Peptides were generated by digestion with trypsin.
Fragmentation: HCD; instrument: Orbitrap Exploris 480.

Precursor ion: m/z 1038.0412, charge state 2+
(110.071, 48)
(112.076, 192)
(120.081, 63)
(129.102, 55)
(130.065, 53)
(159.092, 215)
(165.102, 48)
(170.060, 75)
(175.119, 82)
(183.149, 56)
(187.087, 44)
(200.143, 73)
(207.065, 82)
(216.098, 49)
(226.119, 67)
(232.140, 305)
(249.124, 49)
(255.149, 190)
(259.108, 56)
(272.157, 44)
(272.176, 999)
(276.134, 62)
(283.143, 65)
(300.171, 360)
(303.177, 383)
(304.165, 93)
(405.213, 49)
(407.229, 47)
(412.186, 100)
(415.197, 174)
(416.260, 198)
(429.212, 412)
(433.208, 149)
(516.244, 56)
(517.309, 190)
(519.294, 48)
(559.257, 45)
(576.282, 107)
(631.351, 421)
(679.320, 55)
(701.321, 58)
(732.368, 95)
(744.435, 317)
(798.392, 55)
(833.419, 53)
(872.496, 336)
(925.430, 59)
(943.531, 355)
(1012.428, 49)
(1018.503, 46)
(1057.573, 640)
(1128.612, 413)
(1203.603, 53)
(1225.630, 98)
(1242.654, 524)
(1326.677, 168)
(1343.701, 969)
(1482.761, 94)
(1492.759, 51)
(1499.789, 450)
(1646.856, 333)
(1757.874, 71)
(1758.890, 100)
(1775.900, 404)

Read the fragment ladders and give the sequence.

The precursor at m/z 1038.0412 with charge 2+ has a neutral mass of 2074.068 Da.

Series: y; read from: C-terminus; start: water plus a proton (19.018):
y1 175.119: +156.101 = R
y2 232.140: +57.021 = G
y3 303.177: +71.037 = A
y4 416.260: +113.083 = L/I
y5 517.309: +101.049 = T
y6 631.351: +114.042 = N
y7 744.435: +113.084 = L/I
y8 872.496: +128.061 = Q
y9 943.531: +71.035 = A
y10 1057.573: +114.042 = N
y11 1128.612: +71.039 = A
y12 1242.654: +114.042 = N
y13 1343.701: +101.047 = T
y? 1499.789: +156.088 = a gap consistent with R, or G + V
y? 1646.856: +147.067 = F
y? 1775.900: +129.044 = E
From: last y ion; to: whole peptide (MH+); difference: 299.18 = a gap consistent with L/I + W

b ions in order from the N-terminus, measured from a proton (1.007):
b2 300.171: +299.164 = a gap consistent with L/I + W
b3 429.212: +129.041 = E
b4 576.282: +147.070 = F
b? 732.368: +156.086 = a gap consistent with R, or G + V
b? 833.419: +101.051 = T
b? 1018.503: +185.084 = a gap consistent with A + N, or G + Q

Combined: [gap 299.164]EF[gap 156.086]TNANAQLNTLAGR. These steps give only the mass of each gap. Any L could be I.

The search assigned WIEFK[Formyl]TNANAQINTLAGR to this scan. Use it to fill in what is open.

WI accounts for the 299.164 gap (calc. 299.163).
K[Formyl] accounts for the 156.086 gap (calc. 156.090).
Whole peptide: calculated 2074.060 Da, measured 2074.068.

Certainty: fairly confident, 90%
Fragment assignments: {"120.081": "Imm-F", "159.092": "Imm-W", "175.119": "y1", "216.098": "int. TN", "232.140": "y2", "272.176": "a2", "300.171": "b2", "303.177": "y3", "304.165": "int. FK[Formyl]", "405.213": "int. FK[Formyl]T", "415.197": "int. EFK[Formyl]-H2O", "416.260": "y4", "429.212": "b3", "433.208": "int. EFK[Formyl]", "517.309": "y5", "576.282": "b4", "631.351": "y6", "732.368": "b5", "744.435": "y7", "833.419": "b6", "872.496": "y8", "943.531": "y9", "1018.503": "b8", "1057.573": "y10", "1128.612": "y11", "1225.630": "y12-NH3", "1242.654": "y12", "1326.677": "y13-NH3", "1343.701": "y13", "1482.761": "y14-NH3", "1499.789": "y14", "1646.856": "y15", "1758.890": "y16-NH3", "1775.900": "y16"}